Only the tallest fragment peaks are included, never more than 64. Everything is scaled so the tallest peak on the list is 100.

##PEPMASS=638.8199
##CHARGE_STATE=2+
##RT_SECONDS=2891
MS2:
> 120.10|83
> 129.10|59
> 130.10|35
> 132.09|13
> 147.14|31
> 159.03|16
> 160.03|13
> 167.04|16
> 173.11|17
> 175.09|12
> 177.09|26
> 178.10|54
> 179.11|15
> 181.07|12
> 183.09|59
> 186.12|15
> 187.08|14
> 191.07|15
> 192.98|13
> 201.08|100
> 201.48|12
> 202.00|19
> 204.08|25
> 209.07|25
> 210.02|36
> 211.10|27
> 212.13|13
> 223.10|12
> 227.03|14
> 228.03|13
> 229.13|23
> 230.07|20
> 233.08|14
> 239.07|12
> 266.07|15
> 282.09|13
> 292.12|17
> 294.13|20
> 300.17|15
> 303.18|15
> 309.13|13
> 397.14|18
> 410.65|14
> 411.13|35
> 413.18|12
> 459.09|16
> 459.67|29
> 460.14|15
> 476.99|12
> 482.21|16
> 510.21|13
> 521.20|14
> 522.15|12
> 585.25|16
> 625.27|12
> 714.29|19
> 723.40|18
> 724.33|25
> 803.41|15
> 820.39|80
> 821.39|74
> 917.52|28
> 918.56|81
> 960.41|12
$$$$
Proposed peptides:
1) DFH(+57.02)QEVFLGK	40%
2) D(+57.02)FHQEVFLGK	30%
3) (+57.02)-DFHQEVFLGK	15%
4) something unlisted	15%
Precursor neutral mass: 1275.625 Da
Marked peaks for the first candidate: 120.10: imm(F), 129.10: y1-18, 147.14: y1, 186.12: y2-18, 204.08: y2, 300.17: y3-17, 411.13: y7^2, 585.25: b4, 714.29: b5, 803.41: y7-17, 820.39: y7, 960.41: b7

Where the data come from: The protein sample was treated with trypsin for digestion. The method of fragmentation was HCD. Fragment m/z values are accurate only to about 0.5.